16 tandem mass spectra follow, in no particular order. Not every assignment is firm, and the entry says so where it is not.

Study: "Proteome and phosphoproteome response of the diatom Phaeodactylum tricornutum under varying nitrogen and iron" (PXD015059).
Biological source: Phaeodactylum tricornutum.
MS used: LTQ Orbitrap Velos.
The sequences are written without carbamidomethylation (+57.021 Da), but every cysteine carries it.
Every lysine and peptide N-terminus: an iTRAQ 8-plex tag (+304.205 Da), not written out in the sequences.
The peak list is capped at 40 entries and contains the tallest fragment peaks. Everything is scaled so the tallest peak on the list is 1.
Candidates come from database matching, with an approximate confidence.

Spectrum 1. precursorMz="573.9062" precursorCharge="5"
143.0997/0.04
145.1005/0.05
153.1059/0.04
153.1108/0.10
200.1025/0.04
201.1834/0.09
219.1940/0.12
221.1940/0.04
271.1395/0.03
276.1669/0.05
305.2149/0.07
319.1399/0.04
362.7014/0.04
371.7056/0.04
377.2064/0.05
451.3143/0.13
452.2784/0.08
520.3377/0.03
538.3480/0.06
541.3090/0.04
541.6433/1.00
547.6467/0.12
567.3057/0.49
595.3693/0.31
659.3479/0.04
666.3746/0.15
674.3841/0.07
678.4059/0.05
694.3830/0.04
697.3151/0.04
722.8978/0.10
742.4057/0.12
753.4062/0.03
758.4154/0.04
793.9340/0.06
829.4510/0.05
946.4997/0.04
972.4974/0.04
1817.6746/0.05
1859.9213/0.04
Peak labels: 451.3143 y1 +K, 538.3480 y2 +S, 595.3693 y3 +G, 742.4057 y4 +M[+15.9949], 371.7056 y4++, 946.4997 y6 +GF, 452.2784 b1 +F, 567.3057 b2 +D, 666.3746 b3 +V, 753.4062 b4 +S, 694.3830 b7++ +SDK, 722.8978 b8++ +G, 758.4154 b9++ +A, 793.9340 b10++ +A, 829.4510 b11++ +A, 520.3377 y2-H2O, 678.4059 y4-CH4SO, 362.7014 y4-H2O++, 200.1025 int(GAA), 271.1395 int(GAAA), 319.1399 int(FNG), 305.2149 cleaved tag
Plausible peptides:
#1 FDVSSDKGAAAFNGFM[+15.9949]GSK with an M+1 precursor (prob. 0.70)
#2 FDVSSDKGAAAFN[+0.9840]GFM[+15.9949]GSK (prob. 0.25)
The 1 Da shift has two readings: isotope or deamidation.

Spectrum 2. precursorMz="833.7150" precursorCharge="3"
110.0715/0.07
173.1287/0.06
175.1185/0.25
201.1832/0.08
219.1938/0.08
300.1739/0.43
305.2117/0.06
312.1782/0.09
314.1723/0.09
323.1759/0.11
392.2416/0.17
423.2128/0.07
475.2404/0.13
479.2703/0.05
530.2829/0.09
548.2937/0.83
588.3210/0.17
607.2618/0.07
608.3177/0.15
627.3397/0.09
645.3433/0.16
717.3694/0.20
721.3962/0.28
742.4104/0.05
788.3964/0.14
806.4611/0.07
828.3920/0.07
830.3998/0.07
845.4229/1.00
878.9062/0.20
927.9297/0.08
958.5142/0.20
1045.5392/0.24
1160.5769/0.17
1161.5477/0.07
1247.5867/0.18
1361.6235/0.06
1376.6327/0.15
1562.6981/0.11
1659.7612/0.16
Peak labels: none made
Plausible peptides: unidentified

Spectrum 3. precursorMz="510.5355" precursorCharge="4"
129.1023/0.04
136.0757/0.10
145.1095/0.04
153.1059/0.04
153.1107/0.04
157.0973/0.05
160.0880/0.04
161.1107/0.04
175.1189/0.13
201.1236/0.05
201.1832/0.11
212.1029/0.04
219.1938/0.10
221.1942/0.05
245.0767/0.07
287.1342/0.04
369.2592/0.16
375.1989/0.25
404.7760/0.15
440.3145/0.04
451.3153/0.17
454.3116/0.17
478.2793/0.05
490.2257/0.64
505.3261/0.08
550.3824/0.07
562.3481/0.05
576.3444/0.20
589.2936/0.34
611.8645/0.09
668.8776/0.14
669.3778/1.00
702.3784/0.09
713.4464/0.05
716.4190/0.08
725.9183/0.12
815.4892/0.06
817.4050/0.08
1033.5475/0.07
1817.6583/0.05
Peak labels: 175.1189 y1 +R, 375.1989 y3 +AE, 490.2257 y4 +D, 589.2936 y5 +V, 702.3784 y6 +L, 817.4050 y7 +D, 369.2592 b1++ +K, 404.7760 b2++ +A, 454.3116 b3++ +V, 576.3444 b5++ +DE, 611.8645 b6++ +A, 669.3778 b7++ +D, 725.9183 b8++ +L, 287.1342 y2-NH3, 245.0767 int(DE)
Plausible peptides:
#1 KAVDEADLVDAER (prob. 0.99)
Molecular formula: C73[13C]14H147N23[15N]2O30; Matched intensity: 68%

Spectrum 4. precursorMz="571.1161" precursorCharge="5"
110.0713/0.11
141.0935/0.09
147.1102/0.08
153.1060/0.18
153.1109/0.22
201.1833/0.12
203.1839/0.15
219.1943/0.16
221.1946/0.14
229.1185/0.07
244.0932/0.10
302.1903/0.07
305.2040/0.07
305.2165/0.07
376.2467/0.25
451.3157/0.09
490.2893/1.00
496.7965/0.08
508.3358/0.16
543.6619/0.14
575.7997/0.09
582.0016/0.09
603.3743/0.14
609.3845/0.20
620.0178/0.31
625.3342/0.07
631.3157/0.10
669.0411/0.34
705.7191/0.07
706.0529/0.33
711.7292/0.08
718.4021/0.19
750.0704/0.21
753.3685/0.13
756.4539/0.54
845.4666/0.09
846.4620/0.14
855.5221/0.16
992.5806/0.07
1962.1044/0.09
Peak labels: 451.3157 y1 +K, 508.3358 y2 +G, 609.3845 y3 +T, 756.4539 y4 +F, 855.5221 y5 +V, 992.5806 y6 +H, 496.7965 y6++, 543.6619 y9+++ +FGK, 582.0016 y10+++ +D, 620.0178 y11+++ +N, 669.0411 y12+++ +F, 711.7292 y13+++ +Q, 750.0704 y14+++ +D, 376.2467 b1 +A, 490.2893 b2 +N, 603.3743 b3 +L, 718.4021 b4 +D, 846.4620 b5 +Q, 229.1185 int(LD), 244.0932 int(DQ), 110.0713 immonium H, 305.2165 cleaved tag
Plausible peptides:
#1 ANLDQFNDFGKHVFTGK with an M+1 precursor (prob. 0.60)
#2 ANLDQFN[+0.9840]DFGKHVFTGK (prob. 0.35)
The 1 Da shift has two readings: isotope or deamidation.

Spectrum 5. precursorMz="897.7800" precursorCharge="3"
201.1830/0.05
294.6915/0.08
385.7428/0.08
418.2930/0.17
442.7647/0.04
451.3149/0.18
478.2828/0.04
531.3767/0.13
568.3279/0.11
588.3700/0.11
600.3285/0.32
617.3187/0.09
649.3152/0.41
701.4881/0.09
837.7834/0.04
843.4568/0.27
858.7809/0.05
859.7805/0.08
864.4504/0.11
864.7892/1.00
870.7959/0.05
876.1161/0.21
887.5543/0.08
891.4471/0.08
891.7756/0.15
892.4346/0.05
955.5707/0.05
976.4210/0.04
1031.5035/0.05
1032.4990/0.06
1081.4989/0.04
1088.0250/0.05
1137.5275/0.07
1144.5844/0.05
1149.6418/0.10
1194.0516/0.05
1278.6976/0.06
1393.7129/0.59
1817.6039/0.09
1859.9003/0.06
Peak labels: 451.3149 y1 +K, 588.3700 y2 +H, 294.6915 y2++, 649.3152 y8++, 418.2930 b1 +L, 531.3767 b2 +L, 701.4881 b4 +GL, 887.5543 b6 +GE, 1149.6418 b8 +FD, 1278.6976 b9 +E, 1393.7129 b10 +D, 385.7428 y4-H3PO4++, 442.7647 y5-H3PO4++, 955.5707 y6-H3PO4, 478.2828 y6-H3PO4++, 600.3285 y8-H3PO4++, 617.3187 y8-CH4SO++, 1031.5035 y16-H3PO4++, 1088.0250 y17-H3PO4++, 864.7892 prec-H3PO4+++, 876.1161 prec-CH4SO+++, 891.4471 prec-H2O+++, 891.7756 prec-NH3+++
Plausible peptides:
#1 LLGLGEFDEDPM[+15.9949]ANS[+79.9663]LHK with an M+1 precursor (prob. 0.85)
#2 LLGLGEFDEDP[+15.9949]MANS[+79.9663]LHK with an M+1 precursor (prob. 0.15)
These differ only in where the modification sits.
Molecular formula: C101[13C]14H185N28[15N]2O39PS; Matched intensity: 77%

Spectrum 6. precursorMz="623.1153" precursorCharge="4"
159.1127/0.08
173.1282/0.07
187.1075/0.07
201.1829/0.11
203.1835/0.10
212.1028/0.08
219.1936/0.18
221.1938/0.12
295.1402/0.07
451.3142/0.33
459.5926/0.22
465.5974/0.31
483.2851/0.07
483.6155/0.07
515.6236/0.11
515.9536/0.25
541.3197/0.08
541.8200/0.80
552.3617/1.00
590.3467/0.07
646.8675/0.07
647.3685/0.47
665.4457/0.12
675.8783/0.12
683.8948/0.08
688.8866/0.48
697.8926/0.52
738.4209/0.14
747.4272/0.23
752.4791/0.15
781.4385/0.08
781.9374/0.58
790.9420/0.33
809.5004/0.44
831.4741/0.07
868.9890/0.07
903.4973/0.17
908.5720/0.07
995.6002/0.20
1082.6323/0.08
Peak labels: 451.3142 y1 +K, 552.3617 y2 +T, 665.4457 y3 +I, 752.4791 y4 +S, 809.5004 y5 +G, 908.5720 y6 +V, 995.6002 y7 +S, 1082.6323 b5, 541.8200 b5++, 590.3467 b6++ +P, 647.3685 b7++ +N, 697.8926 b8++ +T, 747.4272 b9++ +V, 790.9420 b10++ +S, 868.9890 b12++ +VG, 646.8675 y10-NH3++, 688.8866 b8-H2O++, 738.4209 b9-H2O++, 781.9374 b10-H2O++, 831.4741 b11-H2O++, 903.4973 b13-H2O++, 159.1127 int(VS-CO), 187.1075 int(VS), 212.1028 int(NP)
Plausible peptides:
#1 KGSSNPNTVSVGSITK with an M+1 precursor (prob. 0.99)
Molecular formula: C86[13C]21H186N29[15N]3O34; Matched intensity: 76%

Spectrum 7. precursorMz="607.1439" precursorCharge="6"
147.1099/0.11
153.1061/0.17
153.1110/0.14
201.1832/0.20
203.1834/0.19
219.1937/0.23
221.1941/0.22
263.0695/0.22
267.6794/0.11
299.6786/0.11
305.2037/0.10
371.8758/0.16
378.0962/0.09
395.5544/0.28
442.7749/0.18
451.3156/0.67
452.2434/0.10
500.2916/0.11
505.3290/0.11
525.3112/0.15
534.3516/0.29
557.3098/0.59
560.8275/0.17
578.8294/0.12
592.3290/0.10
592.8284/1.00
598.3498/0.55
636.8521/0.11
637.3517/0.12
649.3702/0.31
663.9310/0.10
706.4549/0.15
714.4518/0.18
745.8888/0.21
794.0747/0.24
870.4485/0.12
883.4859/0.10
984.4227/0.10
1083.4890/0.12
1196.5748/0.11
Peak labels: none made
Plausible peptides: no peptide assigned

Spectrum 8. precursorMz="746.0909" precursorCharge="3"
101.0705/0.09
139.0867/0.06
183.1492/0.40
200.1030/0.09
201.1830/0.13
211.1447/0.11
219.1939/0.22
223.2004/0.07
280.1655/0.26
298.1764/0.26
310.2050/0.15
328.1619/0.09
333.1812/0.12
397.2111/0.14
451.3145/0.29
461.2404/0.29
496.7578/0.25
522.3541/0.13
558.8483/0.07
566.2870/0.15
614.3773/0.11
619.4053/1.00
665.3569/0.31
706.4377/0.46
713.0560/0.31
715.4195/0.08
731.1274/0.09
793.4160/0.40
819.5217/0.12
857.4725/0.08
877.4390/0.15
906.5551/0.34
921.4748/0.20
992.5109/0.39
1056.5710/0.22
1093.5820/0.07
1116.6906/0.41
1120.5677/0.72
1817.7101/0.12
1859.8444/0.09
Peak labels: 451.3145 y1 +K, 522.3541 y2 +A, 619.4053 y3 +P, 310.2050 y3++, 706.4377 y4 +S, 819.5217 y5 +L, 906.5551 y6 +S, 1116.6906 y8 +PI, 558.8483 y8++, 566.2870 b2 +NM[+15.9949], 665.3569 b3 +V, 793.4160 b4 +Q, 921.4748 b5 +Q, 992.5109 b6 +A, 1120.5677 b7 +Q, 857.4725 b5-CH4SO, 1056.5710 b7-CH4SO, 183.1492 int(PI-CO), 200.1030 int(QA), 211.1447 int(PI), 280.1655 int(PIS-H2O), 298.1764 int(PIS), 328.1619 int(QQA), 101.0705 immonium Q
Plausible peptides:
#1 NM[+15.9949]VQQAQPISLSPAK (prob. 0.99)
Molecular formula: C83[13C]14H166N26[15N]2O29S; Matched intensity: 75%

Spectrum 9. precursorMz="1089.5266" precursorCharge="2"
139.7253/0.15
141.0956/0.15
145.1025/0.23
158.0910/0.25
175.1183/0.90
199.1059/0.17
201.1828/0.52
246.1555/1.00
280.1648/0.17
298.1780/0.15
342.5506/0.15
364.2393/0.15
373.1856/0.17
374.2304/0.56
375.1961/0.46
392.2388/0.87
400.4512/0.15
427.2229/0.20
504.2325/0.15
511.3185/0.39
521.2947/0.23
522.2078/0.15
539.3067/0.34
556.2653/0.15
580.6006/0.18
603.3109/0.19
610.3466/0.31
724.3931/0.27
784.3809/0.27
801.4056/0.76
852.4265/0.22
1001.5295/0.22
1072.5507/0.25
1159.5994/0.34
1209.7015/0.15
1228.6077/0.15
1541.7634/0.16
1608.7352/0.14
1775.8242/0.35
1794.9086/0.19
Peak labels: 175.1183 y1 +R, 246.1555 y2 +A, 375.1961 y3 +E, 504.2325 y4 +E, 603.3109 y5 +V, 801.4056 y7 +PT, 1001.5295 y9 +SL, 1072.5507 y10 +A, 1159.5994 y11 +S, 392.2388 b1 +S, 539.3067 b2 +F, 610.3466 b3 +A, 724.3931 b4 +N, 852.4265 b5 +Q, 158.0910 y1-NH3, 784.3809 y7-NH3, 1228.6077 y12-H3PO4, 1541.7634 y15-H3PO4, 521.2947 b2-H2O, 364.2393 a1, 511.3185 a2, 199.1059 int(PT), 280.1648 int(SLP-H2O), 298.1780 int(SLP), 427.2229 int(PTVE), 556.2653 int(PTVEE)
Plausible peptides:
#1 SFANQS[+79.9663]SASLPTVEEAR (prob. 0.85)
#2 SFANQSS[+79.9663]ASLPTVEEAR (prob. 0.10)
These differ only in where the modification sits.
Molecular formula: C82[13C]7H145N25[15N]O35P; Matched intensity: 73%

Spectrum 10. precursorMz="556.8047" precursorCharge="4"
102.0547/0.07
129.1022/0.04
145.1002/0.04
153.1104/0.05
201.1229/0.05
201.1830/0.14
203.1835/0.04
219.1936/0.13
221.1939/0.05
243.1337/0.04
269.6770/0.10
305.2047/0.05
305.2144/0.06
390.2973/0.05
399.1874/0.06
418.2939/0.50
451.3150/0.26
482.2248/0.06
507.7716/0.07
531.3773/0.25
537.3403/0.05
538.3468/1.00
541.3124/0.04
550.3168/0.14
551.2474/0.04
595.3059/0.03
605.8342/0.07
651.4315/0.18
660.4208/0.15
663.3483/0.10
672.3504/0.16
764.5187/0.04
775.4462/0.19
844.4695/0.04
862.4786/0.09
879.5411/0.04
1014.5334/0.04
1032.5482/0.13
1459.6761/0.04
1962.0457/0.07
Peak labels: none made
Plausible peptides: no peptide assigned

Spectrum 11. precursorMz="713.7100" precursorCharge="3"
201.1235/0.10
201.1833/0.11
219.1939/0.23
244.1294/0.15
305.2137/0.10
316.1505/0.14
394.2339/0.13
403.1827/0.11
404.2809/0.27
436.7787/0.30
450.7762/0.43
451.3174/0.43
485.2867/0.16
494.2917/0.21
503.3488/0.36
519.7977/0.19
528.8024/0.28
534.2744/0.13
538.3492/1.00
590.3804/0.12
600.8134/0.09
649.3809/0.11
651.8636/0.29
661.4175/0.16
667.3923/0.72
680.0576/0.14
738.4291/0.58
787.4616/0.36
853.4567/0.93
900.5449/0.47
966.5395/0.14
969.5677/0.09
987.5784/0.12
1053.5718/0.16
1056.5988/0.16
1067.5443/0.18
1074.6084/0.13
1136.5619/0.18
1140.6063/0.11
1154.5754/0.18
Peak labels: 451.3174 y1 +K, 538.3492 y2 +S, 667.3923 y3 +E, 738.4291 y4 +A, 853.4567 y5 +D, 966.5395 y6 +L, 1053.5718 y7 +S, 1140.6063 y8 +S, 404.2809 b1 +V, 503.3488 b2 +V, 590.3804 b3 +S, 661.4175 b4 +A, 649.3809 y3-H2O, 787.4616 b6-H3PO4, 900.5449 b7-H3PO4, 987.5784 b8-H3PO4, 1067.5443 b8-H2O, 1074.6084 b9-H3PO4, 1154.5754 b9-H2O, 201.1235 int(LS), 316.1505 int(SLD), 403.1827 int(SSLD), 305.2137 cleaved tag
Plausible peptides:
#1 VVSAGS[+79.9663]LSSLDAESK with an M+1 precursor (prob. 0.99)
Molecular formula: C74[13C]14H153N22[15N]2O34P; Matched intensity: 68%

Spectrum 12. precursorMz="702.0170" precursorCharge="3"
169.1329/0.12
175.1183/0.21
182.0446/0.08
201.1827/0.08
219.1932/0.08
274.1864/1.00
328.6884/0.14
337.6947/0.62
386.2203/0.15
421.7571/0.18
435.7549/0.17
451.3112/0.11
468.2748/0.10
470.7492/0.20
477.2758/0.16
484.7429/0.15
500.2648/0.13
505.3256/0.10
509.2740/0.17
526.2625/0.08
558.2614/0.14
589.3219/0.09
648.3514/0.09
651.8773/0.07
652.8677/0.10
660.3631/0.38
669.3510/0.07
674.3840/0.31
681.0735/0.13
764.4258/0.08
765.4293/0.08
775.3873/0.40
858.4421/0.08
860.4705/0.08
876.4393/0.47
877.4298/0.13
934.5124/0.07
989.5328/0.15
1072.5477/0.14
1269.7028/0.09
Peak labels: 175.1183 y1 +R, 274.1864 y2 +V, 589.3219 y5 +LSD, 660.3631 y6 +A, 775.3873 y7 +D, 876.4393 y8 +T, 989.5328 y9 +I, 484.7429 b6++, 558.2614 b7++ +M[+15.9949], 1072.5477 y10-CH4SO, 674.3840 b4-H3PO4, 337.6947 b4-H3PO4++, 386.2203 b5-H3PO4++, 435.7549 b6-H3PO4++, 509.2740 b7-H3PO4++, 669.3510 prec-H3PO4+++, 877.4298 y8 isotope
Plausible peptides:
#1 RGSS[+79.9663]PVM[+15.9949]ITDALSDVR (prob. 0.90)
#2 RGS[+79.9663]SPVM[+15.9949]ITDALSDVR (prob. 0.05)
These differ only in where the modification sits.
Molecular formula: C77[13C]7H147N25[15N]O32PS; Matched intensity: 66%

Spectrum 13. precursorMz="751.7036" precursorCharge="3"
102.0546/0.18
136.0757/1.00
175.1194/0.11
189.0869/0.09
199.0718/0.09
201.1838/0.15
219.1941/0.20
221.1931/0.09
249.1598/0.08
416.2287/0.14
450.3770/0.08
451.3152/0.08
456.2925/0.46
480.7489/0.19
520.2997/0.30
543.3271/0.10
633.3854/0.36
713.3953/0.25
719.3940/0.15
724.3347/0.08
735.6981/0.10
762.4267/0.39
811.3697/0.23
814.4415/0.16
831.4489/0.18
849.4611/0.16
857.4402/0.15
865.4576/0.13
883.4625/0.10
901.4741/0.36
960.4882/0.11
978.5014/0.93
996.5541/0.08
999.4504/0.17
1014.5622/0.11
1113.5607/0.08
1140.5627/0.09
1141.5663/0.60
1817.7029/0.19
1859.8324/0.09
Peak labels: 175.1194 y1 +R, 456.2925 y4 +PAL, 724.3347 y6 +TS[+79.9663], 811.3697 y7 +S, 999.4504 y9 +ST, 520.2997 b3 +SAG, 633.3854 b4 +I, 762.4267 b5 +E, 849.4611 b6 +S, 978.5014 b7 +E, 1141.5663 b8 +Y, 713.3953 y7-H3PO4, 814.4415 y8-H3PO4, 901.4741 y9-H3PO4, 1014.5622 y10-H3PO4, 831.4489 b6-H2O, 960.4882 b7-H2O, 1113.5607 a8, 189.0869 int(ST), 102.0546 immonium E, 136.0757 immonium Y
Plausible peptides:
#1 SAGIESEYLSTSTS[+79.9663]PALR (prob. 0.55)
#2 SAGIESEYLSTST[+79.9663]SPALR (prob. 0.35)
#3 SAGIESEYLSTS[+79.9663]TSPALR (prob. 0.10)
These differ only in where the modification sits.

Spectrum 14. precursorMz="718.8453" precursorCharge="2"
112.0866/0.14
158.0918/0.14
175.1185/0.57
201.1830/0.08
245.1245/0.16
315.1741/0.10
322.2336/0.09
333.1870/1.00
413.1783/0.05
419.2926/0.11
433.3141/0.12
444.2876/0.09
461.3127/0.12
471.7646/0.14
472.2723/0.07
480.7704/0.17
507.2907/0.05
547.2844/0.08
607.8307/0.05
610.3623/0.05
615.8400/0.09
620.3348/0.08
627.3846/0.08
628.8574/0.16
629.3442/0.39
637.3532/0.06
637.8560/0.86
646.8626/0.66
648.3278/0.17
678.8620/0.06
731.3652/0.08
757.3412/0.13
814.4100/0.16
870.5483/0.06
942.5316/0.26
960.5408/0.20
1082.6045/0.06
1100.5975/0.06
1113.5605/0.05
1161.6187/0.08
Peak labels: 175.1185 y1 +R, 333.1870 y3 +AS, 547.2844 y5 +VD, 648.3278 y6 +T, 461.3127 b1 +R, 158.0918 y1-NH3, 245.1245 y2-NH3, 315.1741 y3-H2O, 731.3652 y7-H3PO4, 433.3141 a1, 112.0866 immonium R-NH3
Plausible peptides:
#1 RM[+15.9949]T[+79.9663]TVDASR (prob. 0.90)
#2 RM[+15.9949]TT[+79.9663]VDASR (prob. 0.10)
These differ only in where the modification sits.
Molecular formula: C47[13C]7H98N18[15N]O22PS; Matched intensity: 38%

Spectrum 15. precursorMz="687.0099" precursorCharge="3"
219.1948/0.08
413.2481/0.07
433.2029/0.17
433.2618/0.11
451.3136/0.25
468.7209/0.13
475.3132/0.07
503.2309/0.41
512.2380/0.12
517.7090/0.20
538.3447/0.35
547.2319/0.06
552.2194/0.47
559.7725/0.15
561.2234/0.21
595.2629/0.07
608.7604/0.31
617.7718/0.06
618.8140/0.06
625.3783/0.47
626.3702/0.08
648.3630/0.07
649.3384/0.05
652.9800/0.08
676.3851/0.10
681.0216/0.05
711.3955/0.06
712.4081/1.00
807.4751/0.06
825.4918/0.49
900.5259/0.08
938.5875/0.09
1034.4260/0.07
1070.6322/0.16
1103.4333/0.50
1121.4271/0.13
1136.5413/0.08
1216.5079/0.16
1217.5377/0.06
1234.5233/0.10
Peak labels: 451.3136 y1 +K, 538.3447 y2 +S, 625.3783 y3 +S, 712.4081 y4 +S, 825.4918 y5 +L, 413.2481 y5++, 433.2618 b1 +Q, 649.3384 b3 +SE, 1121.4271 b7, 1234.5233 b8 +I, 807.4751 y5-H2O, 1103.4333 b7-H2O, 1136.5413 b8-H3PO4, 1216.5079 b8-H2O
Plausible peptides:
#1 QSES[+79.9663]M[+15.9949]ASILSSSK (prob. 0.90)
#2 QS[+79.9663]ESM[+15.9949]ASILSSSK (prob. 0.05)
These differ only in where the modification sits.
Molecular formula: C68[13C]14H144N21[15N]2O33PS; Matched intensity: 52%

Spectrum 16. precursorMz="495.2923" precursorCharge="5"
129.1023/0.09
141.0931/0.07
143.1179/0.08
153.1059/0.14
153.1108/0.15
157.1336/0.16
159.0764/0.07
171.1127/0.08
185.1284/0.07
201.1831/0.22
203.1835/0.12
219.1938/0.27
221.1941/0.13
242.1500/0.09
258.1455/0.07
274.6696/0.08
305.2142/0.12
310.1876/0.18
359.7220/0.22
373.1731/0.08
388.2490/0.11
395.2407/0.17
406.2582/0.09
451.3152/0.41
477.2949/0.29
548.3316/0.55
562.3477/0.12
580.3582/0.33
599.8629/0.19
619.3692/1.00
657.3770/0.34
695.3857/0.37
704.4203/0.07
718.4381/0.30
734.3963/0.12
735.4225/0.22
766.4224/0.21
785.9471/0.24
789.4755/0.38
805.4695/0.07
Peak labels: 451.3152 y1 +K, 580.3582 y2 +E, 695.3857 y3 +D, 766.4224 y4 +A, 599.8629 y5++ +K, 657.3770 y6++ +D, 735.4225 y8++ +GV, 785.9471 y9++ +T, 406.2582 b1 +T, 477.2949 b2 +A, 548.3316 b3 +A, 619.3692 b4 +A, 718.4381 b5 +V, 789.4755 b6 +A, 562.3477 y2-H2O, 143.1179 int(AV-CO), 157.1336 int(AL-CO), 159.0764 int(TG), 171.1127 int(AV), 185.1284 int(AL), 242.1500 int(AAV), 258.1455 int(TGV), 373.1731 int(TGVD), 704.4203 int(GVDK), 734.3963 int(DKAD), 305.2142 cleaved tag
Plausible peptides:
#1 TAAAVALTGVDKADEK (prob. 0.99)
Molecular formula: C87[13C]21H186N27[15N]3O34; Matched intensity: 75%